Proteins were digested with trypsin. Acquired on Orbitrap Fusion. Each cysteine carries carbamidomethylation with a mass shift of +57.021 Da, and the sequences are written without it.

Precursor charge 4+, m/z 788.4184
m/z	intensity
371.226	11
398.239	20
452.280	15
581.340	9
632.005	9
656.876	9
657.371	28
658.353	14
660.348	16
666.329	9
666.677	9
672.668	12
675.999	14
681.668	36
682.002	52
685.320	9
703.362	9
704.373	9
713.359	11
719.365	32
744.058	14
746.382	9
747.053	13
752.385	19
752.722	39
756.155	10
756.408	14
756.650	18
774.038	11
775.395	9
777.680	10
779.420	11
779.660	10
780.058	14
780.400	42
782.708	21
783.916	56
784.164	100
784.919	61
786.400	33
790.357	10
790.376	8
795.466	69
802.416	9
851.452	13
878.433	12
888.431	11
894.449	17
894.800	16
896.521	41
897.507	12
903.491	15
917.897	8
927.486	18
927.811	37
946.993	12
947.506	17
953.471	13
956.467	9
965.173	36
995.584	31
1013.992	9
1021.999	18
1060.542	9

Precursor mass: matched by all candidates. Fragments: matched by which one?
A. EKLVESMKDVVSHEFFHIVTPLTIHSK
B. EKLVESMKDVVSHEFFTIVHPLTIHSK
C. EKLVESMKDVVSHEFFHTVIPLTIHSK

A, namely EKLVESMKDVVSHEFFHIVTPLTIHSK. Matching b and y ions: 17 for A, 11 for B and 13 for C.

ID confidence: confident
Fragment ions: y7 = 795.466; y7++ = 398.239; y8 = 896.521; y9 = 995.584; y15++ = 903.491; y16++ = 946.993; y22+++ = 851.452; y23+++ = 894.449; y25+++ = 965.173; y26++++ = 756.155; b3 = 371.226; b9 = 1060.542; b16++ = 953.471; b17++ = 1021.999; b17+++ = 681.668; b18+++ = 719.365; b19+++ = 752.385; b24+++ = 927.486; b4-H2O = 452.280; precursor-H2O++++ = 783.916; precursor-NH3++++ = 784.164; b17+++ 13C = 682.002; b19+++ 13C = 752.722; y26++++ 13C = 756.408